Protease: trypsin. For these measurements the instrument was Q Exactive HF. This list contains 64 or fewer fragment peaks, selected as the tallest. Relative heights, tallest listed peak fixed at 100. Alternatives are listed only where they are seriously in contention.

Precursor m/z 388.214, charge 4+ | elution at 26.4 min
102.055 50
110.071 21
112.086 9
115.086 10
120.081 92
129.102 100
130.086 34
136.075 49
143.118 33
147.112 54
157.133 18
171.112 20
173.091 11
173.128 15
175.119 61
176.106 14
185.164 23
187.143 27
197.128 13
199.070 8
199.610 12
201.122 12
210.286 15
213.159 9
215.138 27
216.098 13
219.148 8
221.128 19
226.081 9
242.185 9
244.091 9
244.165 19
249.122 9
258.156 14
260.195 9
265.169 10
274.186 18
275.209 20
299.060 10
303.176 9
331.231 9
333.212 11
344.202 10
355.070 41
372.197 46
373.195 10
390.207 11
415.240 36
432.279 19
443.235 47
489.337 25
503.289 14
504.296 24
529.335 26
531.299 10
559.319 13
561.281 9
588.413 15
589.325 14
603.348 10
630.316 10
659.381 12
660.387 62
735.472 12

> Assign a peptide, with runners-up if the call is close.
- RTNAENEFVTIKK, high

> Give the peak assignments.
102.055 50 Imm-E
110.071 21 unknown
112.086 9 Imm-R-NH3
115.086 10 unknown
120.081 92 Imm-F
129.102 100 y1-H2O
130.086 34 y1-NH3
136.075 49 unknown
143.118 33 unknown
147.112 54 y1
157.133 18 unknown
171.112 20 unknown
173.091 11 unknown
173.128 15 unknown
175.119 61 unknown
176.106 14 unknown
185.164 23 unknown
187.143 27 unknown
197.128 13 unknown
199.070 8 unknown
199.610 12 unknown
201.122 12 unknown
210.286 15 unknown
213.159 9 unknown
215.138 27 unknown
216.098 13 unknown
219.148 8 unknown
221.128 19 unknown
226.081 9 unknown
242.185 9 unknown
244.091 9 unknown
244.165 19 unknown
249.122 9 unknown
258.156 14 b2
260.195 9 unknown
265.169 10 unknown
274.186 18 unknown
275.209 20 y2
299.060 10 unknown
303.176 9 unknown
331.231 9 unknown
333.212 11 unknown
344.202 10 a3
355.070 41 unknown
372.197 46 b3
373.195 10 unknown
390.207 11 unknown
415.240 36 a4
432.279 19 unknown
443.235 47 b4
489.337 25 y4
503.289 14 unknown
504.296 24 unknown
529.335 26 unknown
531.299 10 unknown
559.319 13 unknown
561.281 9 unknown
588.413 15 y5
589.325 14 unknown
603.348 10 unknown
630.316 10 unknown
659.381 12 unknown
660.387 62 unknown
735.472 12 y6

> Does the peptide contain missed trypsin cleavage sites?
2 skipped, after R1 and K12.

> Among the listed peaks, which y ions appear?
y1, y2, y4, y5 and y6.

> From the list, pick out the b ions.
b2, b3 and b4.

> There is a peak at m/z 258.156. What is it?
The ion b2 gives the peak at m/z 258.156; it corresponds to the first 2 residues (RT), charge 1+.